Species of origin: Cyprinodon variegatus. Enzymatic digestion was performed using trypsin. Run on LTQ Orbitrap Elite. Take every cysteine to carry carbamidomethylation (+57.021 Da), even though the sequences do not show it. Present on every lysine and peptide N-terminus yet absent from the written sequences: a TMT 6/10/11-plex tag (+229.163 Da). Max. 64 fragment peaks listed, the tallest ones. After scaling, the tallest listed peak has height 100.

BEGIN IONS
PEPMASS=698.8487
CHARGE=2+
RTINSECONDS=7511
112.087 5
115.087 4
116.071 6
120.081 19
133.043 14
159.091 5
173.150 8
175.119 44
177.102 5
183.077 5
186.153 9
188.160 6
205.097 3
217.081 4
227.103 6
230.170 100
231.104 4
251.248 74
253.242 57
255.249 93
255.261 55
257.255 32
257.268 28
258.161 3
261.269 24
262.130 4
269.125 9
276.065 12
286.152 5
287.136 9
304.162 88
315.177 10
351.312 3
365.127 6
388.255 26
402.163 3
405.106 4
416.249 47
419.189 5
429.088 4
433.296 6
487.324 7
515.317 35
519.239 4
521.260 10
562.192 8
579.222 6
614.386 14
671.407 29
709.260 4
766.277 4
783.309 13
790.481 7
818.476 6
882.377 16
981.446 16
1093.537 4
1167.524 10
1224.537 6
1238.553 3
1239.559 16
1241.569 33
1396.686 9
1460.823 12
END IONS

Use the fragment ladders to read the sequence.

In neutral form, the 2+ precursor at m/z 698.8487 has a mass of 1395.683 Da.

y ions, from the C-terminus, starting at water plus a proton (19.018):
y1 175.119: +156.101 = R
y2 304.162: +129.043 = E
y3 419.189: +115.027 = D
y4 579.222: +160.033 = C(+57.02)
y6 783.309: +204.087 = a mass that would fit F + G
y7 882.377: +99.068 = V
y8 981.446: +99.069 = V
MH+ minus the last y ion: 415.24 = W with the terminal +229.16

The b ions, taken from the N-terminus, build up from a proton (1.007):
b1 416.249: +415.242 = W with the terminal +229.16
b2 515.317: +99.068 = V
b3 614.386: +99.069 = V
b4 671.407: +57.021 = G
b5 818.476: +147.069 = F
b7 1093.537: +275.061 = a mass that would fit C(+57.02) + D
Subtracting water and the last b ion from MH+: 285.14 = a mass that would fit E + R, or V + W

WVVGFCDER, calculated mass 1395.681 Da, is the peptide that was matched.

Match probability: 99%
Fragment matches: {"112.087": "imm(R-NH3)", "120.081": "imm(F)", "133.043": "imm(C(cam))", "159.091": "imm(W)", "175.119": "y1", "230.170": "cleaved tag", "286.152": "y2-H2O", "287.136": "y2-NH3", "304.162": "y2", "365.127": "int(GFC)", "388.255": "a1", "402.163": "y3-NH3", "405.106": "int(CDE)", "416.249": "b1", "419.189": "y3", "487.324": "a2", "515.317": "b2", "562.192": "y4-NH3", "579.222": "y4", "614.386": "b3", "671.407": "b4", "709.260": "y5-NH3", "766.277": "y6-NH3", "783.309": "y6", "790.481": "a5", "818.476": "b5", "882.377": "y7", "981.446": "y8", "1093.537": "b7", "1396.686": "precursor"}